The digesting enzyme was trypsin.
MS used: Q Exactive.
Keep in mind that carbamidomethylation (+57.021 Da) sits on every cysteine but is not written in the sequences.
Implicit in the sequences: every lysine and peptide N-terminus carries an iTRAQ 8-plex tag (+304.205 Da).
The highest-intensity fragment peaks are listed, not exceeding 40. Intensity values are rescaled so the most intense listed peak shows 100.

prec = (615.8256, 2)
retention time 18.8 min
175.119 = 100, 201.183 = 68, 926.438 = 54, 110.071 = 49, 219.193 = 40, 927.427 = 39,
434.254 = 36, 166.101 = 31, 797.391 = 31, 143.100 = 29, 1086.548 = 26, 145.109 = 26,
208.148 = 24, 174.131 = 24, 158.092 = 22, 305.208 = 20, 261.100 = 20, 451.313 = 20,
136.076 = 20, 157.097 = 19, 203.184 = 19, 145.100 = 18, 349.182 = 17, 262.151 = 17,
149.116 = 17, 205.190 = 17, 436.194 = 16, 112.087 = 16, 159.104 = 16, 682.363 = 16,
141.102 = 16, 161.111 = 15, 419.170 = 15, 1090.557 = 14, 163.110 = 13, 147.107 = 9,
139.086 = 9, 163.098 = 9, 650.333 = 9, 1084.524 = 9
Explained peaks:
112.087 → imm R-NH3
158.092 → y_1-NH3
175.119 → y_1
419.170 → y_3-NH3
434.254 → b_1
436.194 → y_3
650.333 → y_5
682.363 → b_3
797.391 → y_6
Ranking:
* EFTITCR [98%]
Modified residues: only the fixed ones | Chemical formula: C46[13C]7H87N14[15N]O16S | Calculated mass: 1229.6381 Da | Share of listed intensity explained: 26% | Bonds covered: 5 of 6 | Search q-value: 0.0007 | From protein: Interferon-inducible double stranded RNA dependent activator (prkra, A0A142EHR3) | Residues: 142-148 | Taxon: Ctenopharyngodon idella | Observed mass: 1229.637 Da | Residues the ladder does not order: T5-C6